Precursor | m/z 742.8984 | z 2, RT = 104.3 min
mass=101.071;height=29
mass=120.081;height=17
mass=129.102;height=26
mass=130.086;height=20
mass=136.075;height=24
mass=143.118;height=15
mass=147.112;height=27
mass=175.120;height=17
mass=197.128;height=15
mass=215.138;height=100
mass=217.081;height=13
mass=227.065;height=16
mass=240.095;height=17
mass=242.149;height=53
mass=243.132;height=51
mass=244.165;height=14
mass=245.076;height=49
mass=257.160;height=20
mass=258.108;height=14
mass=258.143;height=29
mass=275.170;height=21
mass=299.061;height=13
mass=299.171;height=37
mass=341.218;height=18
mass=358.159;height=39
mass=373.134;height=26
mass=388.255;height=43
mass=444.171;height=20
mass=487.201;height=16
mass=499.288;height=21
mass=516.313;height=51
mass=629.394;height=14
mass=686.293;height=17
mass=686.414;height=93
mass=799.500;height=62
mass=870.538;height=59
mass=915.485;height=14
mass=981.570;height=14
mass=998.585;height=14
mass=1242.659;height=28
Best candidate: IEDEQALGIQLQK
How sure: 0.99
Also possible: nothing close
PTMs: none
Share of listed intensity explained: 88%
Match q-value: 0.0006
Neutral mass: 1483.782 Da
Residues the ladder does not order: I1-E2
Matched peaks:
- immonium Q, 101.071
- y1-H2O, 129.102
- y1-NH3, 130.086
- y1, 147.112
- a2, 215.138
- int. ED-CO, 217.081
- int. ED-H2O, 227.065
- int. EQ-H2O, 240.095
- int. IQ, 242.149
- b2, 243.132
- int. ED, 245.076
- y2-H2O, 257.160
- int. EQ, 258.108
- y2-NH3, 258.143
- y2, 275.170
- int. GIQ, 299.171
- b3, 358.159
- int. DEQ, 373.134
- y3, 388.255
- int. DEQA, 444.171
- b4, 487.201
- y4-NH3, 499.288
- y4, 516.313
- y5, 629.394
- b6, 686.293
- y6, 686.414
- y7, 799.500
- y8, 870.538
- y9-NH3, 981.570
- y9, 998.585
- y11, 1242.659

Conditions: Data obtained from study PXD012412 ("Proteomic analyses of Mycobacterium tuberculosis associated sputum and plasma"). Species in the dataset: Mycobacterium tuberculosis and Homo sapiens. Protein digestion was performed with trypsin. MS/MS on Q Exactive, fragmentation by HCD.